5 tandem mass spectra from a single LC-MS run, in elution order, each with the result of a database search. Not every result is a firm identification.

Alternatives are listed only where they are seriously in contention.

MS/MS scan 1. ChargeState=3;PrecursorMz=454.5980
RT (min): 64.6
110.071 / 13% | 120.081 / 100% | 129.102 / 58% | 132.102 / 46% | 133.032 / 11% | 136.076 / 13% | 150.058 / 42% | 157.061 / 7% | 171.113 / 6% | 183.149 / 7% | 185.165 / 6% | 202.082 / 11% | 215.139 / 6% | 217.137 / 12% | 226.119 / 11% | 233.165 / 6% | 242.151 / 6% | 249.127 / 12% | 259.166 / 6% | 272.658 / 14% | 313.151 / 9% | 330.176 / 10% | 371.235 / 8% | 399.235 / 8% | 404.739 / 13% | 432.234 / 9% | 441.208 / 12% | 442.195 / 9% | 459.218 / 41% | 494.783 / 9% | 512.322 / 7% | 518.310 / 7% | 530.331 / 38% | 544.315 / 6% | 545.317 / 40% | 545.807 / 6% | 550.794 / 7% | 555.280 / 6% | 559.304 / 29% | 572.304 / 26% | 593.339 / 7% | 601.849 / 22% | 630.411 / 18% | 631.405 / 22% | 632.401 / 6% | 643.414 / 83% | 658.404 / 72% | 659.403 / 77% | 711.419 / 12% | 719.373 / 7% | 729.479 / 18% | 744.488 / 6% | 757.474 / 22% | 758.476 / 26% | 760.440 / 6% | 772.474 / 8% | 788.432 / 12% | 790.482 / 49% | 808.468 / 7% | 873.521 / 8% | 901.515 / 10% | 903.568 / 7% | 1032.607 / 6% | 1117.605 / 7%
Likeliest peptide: SNKEIFLRELI (99%)
Mods: none; Theoretical neutral mass: 1360.7715 Da; Error: +0.5 ppm; Stretches of unproven order: S1-N2
Annotated peaks:
110.071 / 13% unassigned | 120.081 / 100% Imm-F | 129.102 / 58% unassigned | 132.102 / 46% y1 | 133.032 / 11% unassigned | 136.076 / 13% unassigned | 150.058 / 42% unassigned | 157.061 / 7% unassigned | 171.113 / 6% unassigned | 183.149 / 7% unassigned | 185.165 / 6% unassigned | 202.082 / 11% b2 | 215.139 / 6% unassigned | 217.137 / 12% unassigned | 226.119 / 11% unassigned | 233.165 / 6% unassigned | 242.151 / 6% unassigned | 249.127 / 12% unassigned | 259.166 / 6% unassigned | 272.658 / 14% unassigned | 313.151 / 9% b3-17 | 330.176 / 10% b3 | 371.235 / 8% unassigned | 399.235 / 8% LRE internal | 404.739 / 13% unassigned | 432.234 / 9% unassigned | 441.208 / 12% b4-18 | 442.195 / 9% b4-17 | 459.218 / 41% b4 | 494.783 / 9% b8(2+) | 512.322 / 7% y4-18 | 518.310 / 7% unassigned | 530.331 / 38% y4 | 544.315 / 6% unassigned | 545.317 / 40% unassigned | 545.807 / 6% unassigned | 550.794 / 7% b9-17(2+) | 555.280 / 6% b5-17 | 559.304 / 29% b9(2+) | 572.304 / 26% b5 | 593.339 / 7% unassigned | 601.849 / 22% unassigned | 630.411 / 18% unassigned | 631.405 / 22% unassigned | 632.401 / 6% unassigned | 643.414 / 83% y5 | 658.404 / 72% unassigned | 659.403 / 77% unassigned | 711.419 / 12% unassigned | 719.373 / 7% b6 | 729.479 / 18% unassigned | 744.488 / 6% unassigned | 757.474 / 22% unassigned | 758.476 / 26% unassigned | 760.440 / 6% unassigned | 772.474 / 8% y6-18 | 788.432 / 12% unassigned | 790.482 / 49% y6 | 808.468 / 7% unassigned | 873.521 / 8% unassigned | 901.515 / 10% unassigned | 903.568 / 7% y7 | 1032.607 / 6% y8 | 1117.605 / 7% b9

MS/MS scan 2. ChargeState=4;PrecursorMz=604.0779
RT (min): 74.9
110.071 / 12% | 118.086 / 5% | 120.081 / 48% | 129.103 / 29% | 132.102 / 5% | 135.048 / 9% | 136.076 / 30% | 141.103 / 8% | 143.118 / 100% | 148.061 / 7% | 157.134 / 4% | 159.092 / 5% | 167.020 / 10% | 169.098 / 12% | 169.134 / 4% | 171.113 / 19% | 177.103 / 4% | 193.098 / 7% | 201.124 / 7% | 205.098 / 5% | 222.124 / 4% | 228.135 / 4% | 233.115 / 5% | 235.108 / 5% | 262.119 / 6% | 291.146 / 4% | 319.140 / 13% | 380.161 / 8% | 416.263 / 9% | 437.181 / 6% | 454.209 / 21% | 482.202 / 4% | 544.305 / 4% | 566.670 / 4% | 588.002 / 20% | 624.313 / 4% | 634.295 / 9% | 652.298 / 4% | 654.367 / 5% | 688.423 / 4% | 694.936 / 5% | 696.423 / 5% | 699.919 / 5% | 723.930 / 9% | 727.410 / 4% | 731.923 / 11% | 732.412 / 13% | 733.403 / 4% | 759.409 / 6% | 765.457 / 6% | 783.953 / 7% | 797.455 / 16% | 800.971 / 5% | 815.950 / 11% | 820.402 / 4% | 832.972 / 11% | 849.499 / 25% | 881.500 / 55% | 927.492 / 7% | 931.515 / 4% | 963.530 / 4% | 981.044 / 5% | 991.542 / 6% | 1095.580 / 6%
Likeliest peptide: GIGGFGYPAM[+15.9949]AAINARKMKFALL (50%); else GIGGFGYPAMAAINARKM[+15.9949]KFALL (35%)
Taxon: Homo sapiens
Annotated peaks for the first candidate:
110.071 / 12% unassigned | 118.086 / 5% unassigned | 120.081 / 48% Imm-F | 129.103 / 29% unassigned | 132.102 / 5% y1 | 135.048 / 9% unassigned | 136.076 / 30% Imm-Y | 141.103 / 8% PA-28 internal | 143.118 / 100% a2 | 148.061 / 7% unassigned | 157.134 / 4% unassigned | 159.092 / 5% unassigned | 167.020 / 10% unassigned | 169.098 / 12% PA internal | 169.134 / 4% unassigned | 171.113 / 19% b2 | 177.103 / 4% GF-28 internal | 193.098 / 7% unassigned | 201.124 / 7% unassigned | 205.098 / 5% GF internal | 222.124 / 4% unassigned | 228.135 / 4% b3 | 233.115 / 5% unassigned | 235.108 / 5% unassigned | 262.119 / 6% GGF internal | 291.146 / 4% unassigned | 319.140 / 13% GGFG internal | 380.161 / 8% unassigned | 416.263 / 9% unassigned | 437.181 / 6% unassigned | 454.209 / 21% unassigned | 482.202 / 4% unassigned | 544.305 / 4% unassigned | 566.670 / 4% unassigned | 588.002 / 20% y16(3+) | 624.313 / 4% unassigned | 634.295 / 9% b7-18 | 652.298 / 4% unassigned | 654.367 / 5% unassigned | 688.423 / 4% y12(2+) | 694.936 / 5% unassigned | 696.423 / 5% unassigned | 699.919 / 5% unassigned | 723.930 / 9% y13(2+) | 727.410 / 4% unassigned | 731.923 / 11% unassigned | 732.412 / 13% unassigned | 733.403 / 4% unassigned | 759.409 / 6% unassigned | 765.457 / 6% y14-64(2+) | 783.953 / 7% unassigned | 797.455 / 16% y14(2+) | 800.971 / 5% y15-64(2+) | 815.950 / 11% unassigned | 820.402 / 4% b9 | 832.972 / 11% y15(2+) | 849.499 / 25% y16-64(2+) | 881.500 / 55% y16(2+) | 927.492 / 7% unassigned | 931.515 / 4% unassigned | 963.530 / 4% unassigned | 981.044 / 5% unassigned | 991.542 / 6% y18(2+) | 1095.580 / 6% unassigned

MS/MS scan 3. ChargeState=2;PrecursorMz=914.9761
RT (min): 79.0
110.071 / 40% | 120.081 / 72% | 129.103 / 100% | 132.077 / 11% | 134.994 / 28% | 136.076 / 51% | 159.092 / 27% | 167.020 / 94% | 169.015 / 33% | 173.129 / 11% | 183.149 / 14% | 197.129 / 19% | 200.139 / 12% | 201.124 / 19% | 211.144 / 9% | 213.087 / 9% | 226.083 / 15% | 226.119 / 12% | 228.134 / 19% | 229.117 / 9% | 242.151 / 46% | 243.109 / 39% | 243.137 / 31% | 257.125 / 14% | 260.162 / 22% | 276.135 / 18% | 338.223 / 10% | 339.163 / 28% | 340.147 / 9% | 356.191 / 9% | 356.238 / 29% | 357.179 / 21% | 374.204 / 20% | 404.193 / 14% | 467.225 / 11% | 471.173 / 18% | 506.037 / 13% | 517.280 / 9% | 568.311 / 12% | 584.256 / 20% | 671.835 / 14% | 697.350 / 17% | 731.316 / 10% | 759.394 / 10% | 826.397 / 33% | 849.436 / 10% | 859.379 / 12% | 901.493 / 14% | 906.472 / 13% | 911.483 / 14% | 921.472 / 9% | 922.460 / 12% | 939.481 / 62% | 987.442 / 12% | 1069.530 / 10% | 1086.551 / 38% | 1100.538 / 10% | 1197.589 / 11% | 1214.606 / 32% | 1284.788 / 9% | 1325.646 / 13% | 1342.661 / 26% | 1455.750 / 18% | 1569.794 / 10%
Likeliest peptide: KNLPDEEIFQQLNQL (99%)
Mods: none; Theoretical neutral mass: 1827.9367 Da; Error: +0.5 ppm; Taxon: Homo sapiens; Stretches of unproven order: K1-D5
Annotated peaks:
110.071 / 40% unassigned | 120.081 / 72% Imm-F | 129.103 / 100% unassigned | 132.077 / 11% unassigned | 134.994 / 28% unassigned | 136.076 / 51% unassigned | 159.092 / 27% unassigned | 167.020 / 94% unassigned | 169.015 / 33% unassigned | 173.129 / 11% unassigned | 183.149 / 14% unassigned | 197.129 / 19% unassigned | 200.139 / 12% unassigned | 201.124 / 19% unassigned | 211.144 / 9% unassigned | 213.087 / 9% unassigned | 226.083 / 15% unassigned | 226.119 / 12% b2-17 | 228.134 / 19% unassigned | 229.117 / 9% unassigned | 242.151 / 46% y2-18 | 243.109 / 39% unassigned | 243.137 / 31% y2-17 | 257.125 / 14% unassigned | 260.162 / 22% y2 | 276.135 / 18% unassigned | 338.223 / 10% b3-18 | 339.163 / 28% unassigned | 340.147 / 9% unassigned | 356.191 / 9% y3-18 | 356.238 / 29% unassigned | 357.179 / 21% y3-17 | 374.204 / 20% y3 | 404.193 / 14% FQQ internal | 467.225 / 11% unassigned | 471.173 / 18% PDEE internal | 506.037 / 13% unassigned | 517.280 / 9% IFQQ internal | 568.311 / 12% b5 | 584.256 / 20% PDEEI internal | 671.835 / 14% b11(2+) | 697.350 / 17% b6 | 731.316 / 10% unassigned | 759.394 / 10% unassigned | 826.397 / 33% b7 | 849.436 / 10% b14(2+) | 859.379 / 12% unassigned | 901.493 / 14% unassigned | 906.472 / 13% precursor-17(2+) | 911.483 / 14% a8 | 921.472 / 9% b8-18 | 922.460 / 12% b8-17 | 939.481 / 62% b8 | 987.442 / 12% unassigned | 1069.530 / 10% b9-17 | 1086.551 / 38% b9 | 1100.538 / 10% unassigned | 1197.589 / 11% b10-17 | 1214.606 / 32% b10 | 1284.788 / 9% unassigned | 1325.646 / 13% b11-17 | 1342.661 / 26% b11 | 1455.750 / 18% b12 | 1569.794 / 10% b13

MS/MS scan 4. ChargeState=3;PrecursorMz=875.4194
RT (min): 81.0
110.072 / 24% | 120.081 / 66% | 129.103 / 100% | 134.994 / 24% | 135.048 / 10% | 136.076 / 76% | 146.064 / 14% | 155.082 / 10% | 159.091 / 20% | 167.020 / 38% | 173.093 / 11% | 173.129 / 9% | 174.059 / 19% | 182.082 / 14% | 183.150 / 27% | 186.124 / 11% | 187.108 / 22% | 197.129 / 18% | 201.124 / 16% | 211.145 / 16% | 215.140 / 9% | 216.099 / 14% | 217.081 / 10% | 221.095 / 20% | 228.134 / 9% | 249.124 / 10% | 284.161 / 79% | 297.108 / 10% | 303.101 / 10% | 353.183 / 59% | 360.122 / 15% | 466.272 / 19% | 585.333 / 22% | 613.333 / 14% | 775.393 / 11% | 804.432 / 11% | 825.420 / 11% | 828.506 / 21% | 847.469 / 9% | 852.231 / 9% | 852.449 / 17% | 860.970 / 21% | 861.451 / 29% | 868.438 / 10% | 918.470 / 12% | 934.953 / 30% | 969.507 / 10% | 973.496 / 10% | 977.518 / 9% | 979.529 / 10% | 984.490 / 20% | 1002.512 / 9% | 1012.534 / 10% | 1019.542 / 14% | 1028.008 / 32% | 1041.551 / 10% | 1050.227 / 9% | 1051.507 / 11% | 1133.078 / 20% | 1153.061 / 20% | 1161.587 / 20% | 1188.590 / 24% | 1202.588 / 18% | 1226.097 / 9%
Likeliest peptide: [+42.0106]-MEGPLSVFGDRSTGETIRSQNVMA (90%)
Mods: acetylation on the N-terminus; Theoretical neutral mass: 2623.2370 Da; Error: -0.3 ppm; Taxon: Homo sapiens; Stretches of unproven order: P4-L5, F8-D10, R11-E15, I17-N21, M23-A24
Annotated peaks:
110.072 / 24% unassigned | 120.081 / 66% Imm-F | 129.103 / 100% unassigned | 134.994 / 24% unassigned | 135.048 / 10% unassigned | 136.076 / 76% unassigned | 146.064 / 14% a1 | 155.082 / 10% unassigned | 159.091 / 20% unassigned | 167.020 / 38% unassigned | 173.093 / 11% unassigned | 173.129 / 9% unassigned | 174.059 / 19% b1 | 182.082 / 14% unassigned | 183.150 / 27% unassigned | 186.124 / 11% unassigned | 187.108 / 22% unassigned | 197.129 / 18% unassigned | 201.124 / 16% unassigned | 211.145 / 16% unassigned | 215.140 / 9% unassigned | 216.099 / 14% unassigned | 217.081 / 10% unassigned | 221.095 / 20% y2 | 228.134 / 9% unassigned | 249.124 / 10% unassigned | 284.161 / 79% unassigned | 297.108 / 10% unassigned | 303.101 / 10% b2 | 353.183 / 59% unassigned | 360.122 / 15% b3 | 466.272 / 19% unassigned | 585.333 / 22% unassigned | 613.333 / 14% unassigned | 775.393 / 11% y14(2+) | 804.432 / 11% unassigned | 825.420 / 11% unassigned | 828.506 / 21% unassigned | 847.469 / 9% unassigned | 852.231 / 9% unassigned | 852.449 / 17% unassigned | 860.970 / 21% unassigned | 861.451 / 29% unassigned | 868.438 / 10% unassigned | 918.470 / 12% y8 | 934.953 / 30% y17(2+) | 969.507 / 10% unassigned | 973.496 / 10% unassigned | 977.518 / 9% unassigned | 979.529 / 10% unassigned | 984.490 / 20% y18(2+) | 1002.512 / 9% y9-17 | 1012.534 / 10% unassigned | 1019.542 / 14% y9 | 1028.008 / 32% y19(2+) | 1041.551 / 10% unassigned | 1050.227 / 9% unassigned | 1051.507 / 11% unassigned | 1133.078 / 20% y21(2+) | 1153.061 / 20% b21(2+) | 1161.587 / 20% y22(2+) | 1188.590 / 24% y11-17 | 1202.588 / 18% b22(2+) | 1226.097 / 9% y23(2+)

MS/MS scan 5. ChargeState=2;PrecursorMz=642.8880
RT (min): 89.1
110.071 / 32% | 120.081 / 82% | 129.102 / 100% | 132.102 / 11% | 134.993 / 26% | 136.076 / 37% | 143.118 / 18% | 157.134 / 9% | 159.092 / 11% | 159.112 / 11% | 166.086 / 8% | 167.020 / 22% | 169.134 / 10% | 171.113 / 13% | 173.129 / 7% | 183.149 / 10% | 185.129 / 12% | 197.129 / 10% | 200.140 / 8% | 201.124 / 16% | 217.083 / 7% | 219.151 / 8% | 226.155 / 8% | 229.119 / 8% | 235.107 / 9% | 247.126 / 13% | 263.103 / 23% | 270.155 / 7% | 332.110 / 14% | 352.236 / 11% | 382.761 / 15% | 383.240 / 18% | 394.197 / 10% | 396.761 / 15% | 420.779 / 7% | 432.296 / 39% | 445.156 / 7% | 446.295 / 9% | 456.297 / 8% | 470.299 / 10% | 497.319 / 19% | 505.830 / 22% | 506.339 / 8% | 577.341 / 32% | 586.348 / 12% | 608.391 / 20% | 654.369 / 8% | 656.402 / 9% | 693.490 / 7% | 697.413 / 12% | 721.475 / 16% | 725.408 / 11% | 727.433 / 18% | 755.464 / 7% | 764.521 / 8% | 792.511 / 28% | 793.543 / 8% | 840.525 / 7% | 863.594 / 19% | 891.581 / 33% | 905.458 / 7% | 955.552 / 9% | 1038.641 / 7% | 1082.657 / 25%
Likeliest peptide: [+42.0106]-ARLPKLAVFDL (99%)
Mods: acetylation on the N-terminus; Theoretical neutral mass: 1283.7602 Da; Error: +1.0 ppm; Taxon: Homo sapiens; Stretches of unproven order: A1-R2, P4-K5
Annotated peaks:
110.071 / 32% unassigned | 120.081 / 82% Imm-F | 129.102 / 100% unassigned | 132.102 / 11% y1 | 134.993 / 26% unassigned | 136.076 / 37% unassigned | 143.118 / 18% unassigned | 157.134 / 9% unassigned | 159.092 / 11% unassigned | 159.112 / 11% unassigned | 166.086 / 8% unassigned | 167.020 / 22% unassigned | 169.134 / 10% unassigned | 171.113 / 13% unassigned | 173.129 / 7% unassigned | 183.149 / 10% unassigned | 185.129 / 12% unassigned | 197.129 / 10% unassigned | 200.140 / 8% unassigned | 201.124 / 16% unassigned | 217.083 / 7% unassigned | 219.151 / 8% unassigned | 226.155 / 8% unassigned | 229.119 / 8% y2-18 | 235.107 / 9% unassigned | 247.126 / 13% y2 | 263.103 / 23% unassigned | 270.155 / 7% b2 | 332.110 / 14% unassigned | 352.236 / 11% b6-18(2+) | 382.761 / 15% unassigned | 383.240 / 18% b3 | 394.197 / 10% y3 | 396.761 / 15% b7(2+) | 420.779 / 7% unassigned | 432.296 / 39% unassigned | 445.156 / 7% unassigned | 446.295 / 9% b8(2+) | 456.297 / 8% unassigned | 470.299 / 10% unassigned | 497.319 / 19% unassigned | 505.830 / 22% unassigned | 506.339 / 8% unassigned | 577.341 / 32% b10(2+) | 586.348 / 12% unassigned | 608.391 / 20% b5 | 654.369 / 8% unassigned | 656.402 / 9% unassigned | 693.490 / 7% unassigned | 697.413 / 12% unassigned | 721.475 / 16% b6 | 725.408 / 11% unassigned | 727.433 / 18% unassigned | 755.464 / 7% unassigned | 764.521 / 8% unassigned | 792.511 / 28% b7 | 793.543 / 8% unassigned | 840.525 / 7% unassigned | 863.594 / 19% unassigned | 891.581 / 33% b8 | 905.458 / 7% unassigned | 955.552 / 9% unassigned | 1038.641 / 7% b9 | 1082.657 / 25% unassigned

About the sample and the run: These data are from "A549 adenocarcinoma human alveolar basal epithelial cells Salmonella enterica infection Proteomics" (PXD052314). Organisms in this study: Escherichia coli and Homo sapiens. Conditions of this sample: strain: A549; material: cells. No protease step here; the peptides were measured undigested. Peptides were fragmented with HCD and the spectra were recorded on Orbitrap Exploris 480.